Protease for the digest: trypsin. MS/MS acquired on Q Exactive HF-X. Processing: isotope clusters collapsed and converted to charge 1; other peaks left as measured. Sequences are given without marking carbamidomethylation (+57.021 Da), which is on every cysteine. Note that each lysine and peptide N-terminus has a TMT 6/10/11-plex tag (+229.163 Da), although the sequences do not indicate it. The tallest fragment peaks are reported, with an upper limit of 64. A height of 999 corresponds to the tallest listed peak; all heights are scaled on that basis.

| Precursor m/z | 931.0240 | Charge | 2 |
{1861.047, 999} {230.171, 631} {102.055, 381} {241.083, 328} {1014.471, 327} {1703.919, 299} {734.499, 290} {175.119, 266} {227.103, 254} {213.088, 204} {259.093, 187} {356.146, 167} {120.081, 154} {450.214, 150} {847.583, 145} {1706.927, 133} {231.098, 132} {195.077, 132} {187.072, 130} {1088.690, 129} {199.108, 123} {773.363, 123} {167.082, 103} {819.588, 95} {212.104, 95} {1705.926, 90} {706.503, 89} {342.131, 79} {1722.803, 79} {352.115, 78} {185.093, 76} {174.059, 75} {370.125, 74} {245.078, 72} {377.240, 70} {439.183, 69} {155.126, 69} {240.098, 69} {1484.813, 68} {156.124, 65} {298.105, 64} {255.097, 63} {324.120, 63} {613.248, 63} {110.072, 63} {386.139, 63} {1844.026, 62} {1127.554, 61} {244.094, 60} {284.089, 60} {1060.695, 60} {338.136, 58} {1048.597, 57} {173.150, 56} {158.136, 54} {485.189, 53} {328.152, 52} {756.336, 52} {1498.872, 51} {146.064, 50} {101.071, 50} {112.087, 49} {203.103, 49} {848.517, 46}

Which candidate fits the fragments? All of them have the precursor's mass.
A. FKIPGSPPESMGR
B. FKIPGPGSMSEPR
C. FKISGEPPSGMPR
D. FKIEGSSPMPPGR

Choice A, FKIPGSPPESMGR. b and y ions with a match: 11 for A, 7 for B, 7 for C and 7 for D.

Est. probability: 99%
Identified fragments: imm. E (102.055), imm. R-17 (112.087), imm. F (120.081), y1 (175.119), whole tag (230.171), b1 (377.240), y4 (450.214), a2 (706.503), b2 (734.499), y7-17 (756.336), y7 (773.363), a3 (819.588), b3 (847.583), y10 (1014.471), a6 (1060.695), b6 (1088.690), y11 (1127.554), y12 (1484.813), b10 (1498.872), precursor (1861.047)